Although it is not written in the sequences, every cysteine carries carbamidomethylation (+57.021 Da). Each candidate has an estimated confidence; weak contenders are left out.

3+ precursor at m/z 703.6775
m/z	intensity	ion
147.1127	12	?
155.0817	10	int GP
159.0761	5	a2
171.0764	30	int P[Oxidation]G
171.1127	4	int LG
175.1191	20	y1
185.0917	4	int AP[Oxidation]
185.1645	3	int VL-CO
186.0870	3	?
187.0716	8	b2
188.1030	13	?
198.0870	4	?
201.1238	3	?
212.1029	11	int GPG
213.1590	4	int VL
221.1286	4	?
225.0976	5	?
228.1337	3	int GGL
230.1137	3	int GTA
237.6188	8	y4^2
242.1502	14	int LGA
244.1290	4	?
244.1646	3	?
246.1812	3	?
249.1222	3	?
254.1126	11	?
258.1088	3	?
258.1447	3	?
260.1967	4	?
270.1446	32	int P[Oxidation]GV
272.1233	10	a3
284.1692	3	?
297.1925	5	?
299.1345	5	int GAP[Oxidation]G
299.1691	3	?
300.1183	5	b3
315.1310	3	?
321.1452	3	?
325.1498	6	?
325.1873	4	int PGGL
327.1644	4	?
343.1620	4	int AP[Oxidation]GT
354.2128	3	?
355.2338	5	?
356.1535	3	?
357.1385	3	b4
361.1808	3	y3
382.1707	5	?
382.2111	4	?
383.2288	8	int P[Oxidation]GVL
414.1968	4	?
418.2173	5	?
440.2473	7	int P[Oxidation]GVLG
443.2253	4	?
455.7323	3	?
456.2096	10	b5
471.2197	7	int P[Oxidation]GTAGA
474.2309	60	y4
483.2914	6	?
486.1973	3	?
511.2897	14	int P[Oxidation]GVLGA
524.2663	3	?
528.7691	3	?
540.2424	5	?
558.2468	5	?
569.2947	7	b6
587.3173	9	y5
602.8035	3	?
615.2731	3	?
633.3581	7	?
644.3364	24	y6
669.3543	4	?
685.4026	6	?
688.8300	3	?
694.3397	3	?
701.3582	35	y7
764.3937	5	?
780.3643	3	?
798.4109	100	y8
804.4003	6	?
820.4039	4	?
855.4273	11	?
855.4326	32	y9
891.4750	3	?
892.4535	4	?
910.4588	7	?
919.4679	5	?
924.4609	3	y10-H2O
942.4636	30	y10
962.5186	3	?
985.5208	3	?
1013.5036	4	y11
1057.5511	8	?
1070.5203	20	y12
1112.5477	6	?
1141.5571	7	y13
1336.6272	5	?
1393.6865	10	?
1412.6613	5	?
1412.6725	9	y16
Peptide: GEP[Oxidation]GVLGAP[Oxidation]GTAGASGPGGLP[Oxidation]GER [0.75]
Precursor neutral mass: 2108.011 Da

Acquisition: The sample was obtained from Canis lupus familiaris. The sample: material: secretome (conditioned medium) of adipose-derived mesenchymal stem cells; medium: DMEM low glucose. Proteolysis: trypsin. Which instrument? Q Exactive Plus.